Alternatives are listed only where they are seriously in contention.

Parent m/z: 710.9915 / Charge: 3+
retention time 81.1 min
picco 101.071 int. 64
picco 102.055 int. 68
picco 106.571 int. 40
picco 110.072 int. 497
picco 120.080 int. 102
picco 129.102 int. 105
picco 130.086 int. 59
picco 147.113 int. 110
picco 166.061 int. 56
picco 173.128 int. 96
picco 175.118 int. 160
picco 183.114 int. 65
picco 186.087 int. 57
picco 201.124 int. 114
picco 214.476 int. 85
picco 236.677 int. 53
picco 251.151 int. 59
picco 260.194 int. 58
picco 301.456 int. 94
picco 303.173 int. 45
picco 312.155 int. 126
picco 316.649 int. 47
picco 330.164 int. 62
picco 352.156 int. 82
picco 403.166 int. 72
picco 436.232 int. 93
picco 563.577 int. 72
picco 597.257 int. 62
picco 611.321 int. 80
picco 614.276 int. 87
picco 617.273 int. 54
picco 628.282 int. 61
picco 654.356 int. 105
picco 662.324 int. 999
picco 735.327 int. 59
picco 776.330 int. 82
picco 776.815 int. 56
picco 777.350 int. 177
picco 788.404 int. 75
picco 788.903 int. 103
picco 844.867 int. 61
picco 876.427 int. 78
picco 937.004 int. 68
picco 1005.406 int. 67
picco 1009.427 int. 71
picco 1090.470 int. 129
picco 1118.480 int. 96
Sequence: LSELHC[Carbamidomethyl]DQLHVDPENFR with a sodium ion in place of a proton (+21.982 Da) (unlocalised) (prob. 90%)
Observed mass: 2129.953 Da
Fragment annotation: 101.071 = imm Q, 102.055 = imm E, 110.072 = imm H, 120.080 = imm F, 173.128 = a(2), 175.118 = y(1), 183.114 = b(2)-H2O, 201.124 = b(2), 251.151 = int LH, 312.155 = b(3)-H2O, 330.164 = b(3), 436.232 = y(3), 628.282 = b(10)++, 662.324 = y(5), 735.327 = b(12)++, 776.330 = y(12)++, 777.350 = y(6), 844.867 = y(13)++, 876.427 = y(7), 1005.406 = b(8), 1009.427 = y(16)++, 1118.480 = b(9)

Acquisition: Organism(s): Sus scrofa domesticus. The peptides come from proteins digested with trypsin. The fragmentation method was HCD, and the measurements were made on Q Exactive HF.